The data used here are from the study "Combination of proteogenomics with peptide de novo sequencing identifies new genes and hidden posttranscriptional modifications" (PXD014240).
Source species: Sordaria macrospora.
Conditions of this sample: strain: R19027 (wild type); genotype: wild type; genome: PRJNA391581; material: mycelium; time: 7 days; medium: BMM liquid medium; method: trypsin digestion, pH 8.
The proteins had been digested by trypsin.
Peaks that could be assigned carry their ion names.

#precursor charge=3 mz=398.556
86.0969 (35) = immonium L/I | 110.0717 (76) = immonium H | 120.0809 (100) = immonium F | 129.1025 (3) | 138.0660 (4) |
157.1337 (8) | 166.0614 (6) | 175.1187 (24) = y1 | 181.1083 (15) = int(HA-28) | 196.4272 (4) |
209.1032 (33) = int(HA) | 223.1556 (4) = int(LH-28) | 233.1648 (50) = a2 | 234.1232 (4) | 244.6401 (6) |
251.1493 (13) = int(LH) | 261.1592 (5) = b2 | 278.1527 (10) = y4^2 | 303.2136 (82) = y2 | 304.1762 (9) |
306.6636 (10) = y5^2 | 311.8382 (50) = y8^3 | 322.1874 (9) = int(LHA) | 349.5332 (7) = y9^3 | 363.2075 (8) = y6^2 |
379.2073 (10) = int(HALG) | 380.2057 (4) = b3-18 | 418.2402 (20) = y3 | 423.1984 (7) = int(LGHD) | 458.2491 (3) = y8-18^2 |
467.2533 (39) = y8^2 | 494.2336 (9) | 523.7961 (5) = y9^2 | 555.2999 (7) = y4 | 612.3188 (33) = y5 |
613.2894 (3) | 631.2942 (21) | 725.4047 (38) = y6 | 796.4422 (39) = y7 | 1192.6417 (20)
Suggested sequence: FLHALGHDKR
P(correct): 99%
Formula: C54H84N18O13; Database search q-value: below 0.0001; Source protein: Uncharacterized protein (SMACR_07669, A0A8S8ZZH2); Protein positions: 54-63; Organism: Sordaria macrospora